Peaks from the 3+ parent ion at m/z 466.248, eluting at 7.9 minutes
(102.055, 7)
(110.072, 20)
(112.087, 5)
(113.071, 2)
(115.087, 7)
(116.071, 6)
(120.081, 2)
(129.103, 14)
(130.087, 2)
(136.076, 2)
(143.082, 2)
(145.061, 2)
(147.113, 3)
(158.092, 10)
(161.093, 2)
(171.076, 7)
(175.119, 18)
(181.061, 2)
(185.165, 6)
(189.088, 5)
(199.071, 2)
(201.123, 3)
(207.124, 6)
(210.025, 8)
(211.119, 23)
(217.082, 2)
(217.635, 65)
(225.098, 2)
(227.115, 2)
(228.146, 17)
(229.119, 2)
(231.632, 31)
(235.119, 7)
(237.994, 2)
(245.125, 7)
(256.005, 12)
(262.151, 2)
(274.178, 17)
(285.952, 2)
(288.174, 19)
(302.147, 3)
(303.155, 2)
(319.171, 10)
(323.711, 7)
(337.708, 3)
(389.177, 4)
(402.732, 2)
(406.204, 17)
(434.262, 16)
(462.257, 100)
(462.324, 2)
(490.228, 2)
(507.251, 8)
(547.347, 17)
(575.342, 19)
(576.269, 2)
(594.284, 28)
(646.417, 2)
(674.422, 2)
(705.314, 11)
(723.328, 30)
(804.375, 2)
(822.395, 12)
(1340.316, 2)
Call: ARPHLVESTSGSR (0.99)
Observed mass: 1395.722 Da
Stretches of unproven order: A1-R2, P3-H4
Peak assignments: 175.12 -> y1 +R, 262.15 -> y2 +S, 319.17 -> y3 +G, 406.20 -> y4 +S, 507.25 -> y5 +T, 594.28 -> y6 +S, 723.33 -> y7 +E, 822.40 -> y8 +V, 228.15 -> b2 +AR, 462.26 -> b4 +PH, 231.63 -> b4^2, 575.34 -> b5 +L, 288.17 -> b5^2, 337.71 -> b6^2 +V, 158.09 -> y1-17, 245.13 -> y2-17, 302.15 -> y3-17, 389.18 -> y4-17, 490.23 -> y5-17, 576.27 -> y6-18, 705.31 -> y7-18, 211.12 -> b2-17, 434.26 -> a4, 547.35 -> a5, 145.06 -> SG internal, 161.09 -> ST-28 internal, 171.08 -> ST-18 internal, 189.09 -> ST internal, 199.07 -> ES-18 internal, 201.12 -> VE-28 internal, 207.12 -> PH-28 internal, 217.08 -> ES internal, 229.12 -> VE internal, 235.12 -> PH internal, 102.06 -> imm E, 110.07 -> imm H, 112.09 -> imm R-17

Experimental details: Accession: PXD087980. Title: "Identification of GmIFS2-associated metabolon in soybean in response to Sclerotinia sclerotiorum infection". This sample is of Glycine max origin. Experimental condition: strain: Williams 82; material: stem; genotype: GmIFS2-YFP transgenic; treatment: Sclerotinia sclerotiorum infection; extract: anti-GFP co-immunoprecipitation. The peptides come from proteins digested with trypsin. Acquisition instrument: Q Exactive.